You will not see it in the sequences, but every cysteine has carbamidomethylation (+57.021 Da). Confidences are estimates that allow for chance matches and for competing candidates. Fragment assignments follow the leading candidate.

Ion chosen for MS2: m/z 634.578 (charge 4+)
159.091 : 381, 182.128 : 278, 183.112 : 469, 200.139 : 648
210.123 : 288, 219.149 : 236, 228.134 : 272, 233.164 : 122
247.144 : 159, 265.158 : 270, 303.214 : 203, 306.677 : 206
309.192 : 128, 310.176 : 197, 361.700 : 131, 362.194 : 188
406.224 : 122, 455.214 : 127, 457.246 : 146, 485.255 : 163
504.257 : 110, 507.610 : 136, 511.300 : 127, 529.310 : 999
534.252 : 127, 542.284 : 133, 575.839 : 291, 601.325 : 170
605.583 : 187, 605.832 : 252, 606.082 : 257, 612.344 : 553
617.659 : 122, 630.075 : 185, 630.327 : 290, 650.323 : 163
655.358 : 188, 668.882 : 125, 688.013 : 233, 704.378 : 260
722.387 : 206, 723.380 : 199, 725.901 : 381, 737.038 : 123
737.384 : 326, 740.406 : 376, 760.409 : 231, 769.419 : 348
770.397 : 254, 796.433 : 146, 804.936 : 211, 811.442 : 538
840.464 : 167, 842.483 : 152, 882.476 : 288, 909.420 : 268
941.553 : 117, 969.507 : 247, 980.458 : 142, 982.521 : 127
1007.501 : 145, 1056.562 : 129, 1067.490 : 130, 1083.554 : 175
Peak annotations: {"y2 +RK": 303.214, "y4 +PE": 529.310, "y4²⁺": 265.158, "y7 +AQT[Phospho]": 909.420, "y7²⁺": 455.214, "y8 +A": 980.458, "y9 +S": 1067.490, "y9²⁺": 534.252, "y16³⁺": 650.323, "y17³⁺ +L": 688.013, "y18³⁺ +F": 737.038, "b2 +QV": 228.134, "y4-H2O": 511.300, "y5-H3PO4": 612.344, "y5-H3PO4²⁺": 306.677, "y6-H3PO4": 740.406, "y7-H3PO4": 811.442, "y7-H3PO4²⁺": 406.224, "y8-H3PO4": 882.476, "y9-H3PO4": 969.507, "y9-H3PO4²⁺": 485.255, "y10-H3PO4": 1083.554, "y10-H3PO4²⁺": 542.284, "y17-H3PO4²⁺": 982.521, "b2-H2O": 210.123, "b3-H2O": 309.192, "b3-NH3": 310.176, "b4-NH3": 457.246, "b10-H2O²⁺": 575.839, "b11-H2O²⁺": 668.882, "b12-H2O²⁺": 725.901, "b13-H2O²⁺": 769.419, "b14-H2O²⁺": 804.936, "a2": 200.139, "p-H2O⁴⁺": 630.075, "p-NH3⁴⁺": 630.327, "int. VF-CO": 219.149, "int. VF": 247.144, "Imm-W": 159.091}
Proposed peptides:
  QVVFLQRPVTWNSAAQT[Phospho]PERK | 99%
Modified residues: phosphorylation on T17
Share of listed intensity explained: 67%
Backbone bonds with an ion: 9 of 20
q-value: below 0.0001

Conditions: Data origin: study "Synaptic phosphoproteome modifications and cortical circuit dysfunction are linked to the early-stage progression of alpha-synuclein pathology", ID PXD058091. The sample analysed here came from Mus musculus. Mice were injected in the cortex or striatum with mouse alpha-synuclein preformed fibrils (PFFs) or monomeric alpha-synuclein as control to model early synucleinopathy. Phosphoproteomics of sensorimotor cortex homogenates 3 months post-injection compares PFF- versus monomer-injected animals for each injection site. Conditions of this sample: strain: C57; material: sensorimotor cortex homogenate; treatment: alpha-synuclein preformed fibrils; time: 3 months post-injection; extract: phosphopeptide enrichment (PolyMAC). Enzyme used for proteolysis: trypsin. The spectra come from Orbitrap Fusion Lumos, and fragmentation was by HCD.